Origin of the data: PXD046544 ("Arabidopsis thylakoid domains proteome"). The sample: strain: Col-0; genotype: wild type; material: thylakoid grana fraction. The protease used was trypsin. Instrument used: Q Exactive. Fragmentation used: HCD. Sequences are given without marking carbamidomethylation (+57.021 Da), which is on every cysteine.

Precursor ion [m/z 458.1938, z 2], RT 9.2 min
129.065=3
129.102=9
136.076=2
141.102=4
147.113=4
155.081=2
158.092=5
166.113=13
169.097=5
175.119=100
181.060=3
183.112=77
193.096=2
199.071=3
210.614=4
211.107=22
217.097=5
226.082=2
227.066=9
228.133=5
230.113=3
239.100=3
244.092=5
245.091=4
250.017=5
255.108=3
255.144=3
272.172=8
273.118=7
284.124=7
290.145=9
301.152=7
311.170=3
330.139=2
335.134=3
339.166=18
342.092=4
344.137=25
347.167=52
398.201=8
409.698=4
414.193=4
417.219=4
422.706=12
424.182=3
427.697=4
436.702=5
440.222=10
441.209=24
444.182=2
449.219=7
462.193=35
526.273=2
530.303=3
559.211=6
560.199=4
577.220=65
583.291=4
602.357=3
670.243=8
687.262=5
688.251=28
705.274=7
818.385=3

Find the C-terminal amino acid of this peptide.
R = arginine.

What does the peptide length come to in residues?
It contains 8 residues.

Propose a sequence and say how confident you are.
(pyro)-QVQDDGDR (confident)

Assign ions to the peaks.
y1-NH3 = 158.092 | y1 = 175.119 | a2 = 183.112 | b2-H2O = 193.096 | b2 = 211.107 | internal-VQ = 228.133 | internal-QD = 244.092 | y2-NH3 = 273.118 | y2 = 290.145 | a3 = 311.170 | y3-NH3 = 330.139 | b3 = 339.166 | y6-H2O²⁺ = 344.137 | y3 = 347.167 | y4-H2O = 444.182 | y4 = 462.193 | y5-H2O = 559.211 | y5-NH3 = 560.199 | y5 = 577.220 | y6-H2O = 687.262 | y6-NH3 = 688.251 | y6 = 705.274

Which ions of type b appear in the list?
b2 and b3.

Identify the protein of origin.
Chlorophyll a-b binding protein CP29.3, chloroplastic (LHCB4.3, Q9S7W1), residues 49 to 56 (not unique: other genes encoding it, 2).